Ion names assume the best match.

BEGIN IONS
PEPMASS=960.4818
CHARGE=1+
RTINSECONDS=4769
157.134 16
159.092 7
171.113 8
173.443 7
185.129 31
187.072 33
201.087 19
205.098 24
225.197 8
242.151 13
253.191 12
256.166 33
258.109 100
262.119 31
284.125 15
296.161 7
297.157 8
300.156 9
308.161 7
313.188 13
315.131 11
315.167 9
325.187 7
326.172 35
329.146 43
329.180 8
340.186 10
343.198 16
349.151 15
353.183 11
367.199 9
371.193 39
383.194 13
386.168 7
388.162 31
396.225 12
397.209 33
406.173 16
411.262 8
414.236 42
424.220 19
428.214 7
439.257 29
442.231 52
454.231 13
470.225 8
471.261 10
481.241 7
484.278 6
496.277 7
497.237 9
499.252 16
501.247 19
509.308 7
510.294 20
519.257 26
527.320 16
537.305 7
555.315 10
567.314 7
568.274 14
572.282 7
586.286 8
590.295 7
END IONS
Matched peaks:
- y1, 205.098
- y2, 262.119
- y3, 349.151
- y4, 406.173
- y5, 519.257
- y6, 590.295
- b2, 187.072
- b3, 258.109
- b4, 371.193
- b5, 442.231
- b6, 555.315
- y4-18, 388.162
- y5-18, 501.247
- y6-18, 572.282
- b5-18, 424.220
- b6-18, 537.305
- a4, 343.198
- a5, 414.236
- a6, 527.320
- int. ALG, 242.151
- int. ALA, 256.166
- int. LGSG, 315.167
- int. ALGS, 329.180
- imm. W, 159.092
Best match: GEALALGSGW 0.99
Mods: none
Matched intensity: 52%
Neutral mass: 959.475 Da
Residues whose order the peaks leave open: G1-E2

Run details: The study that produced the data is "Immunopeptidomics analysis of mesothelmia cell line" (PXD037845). Sample origin: Homo sapiens. Digestion: none; peptides measured without protease treatment. The instrument was Orbitrap Fusion.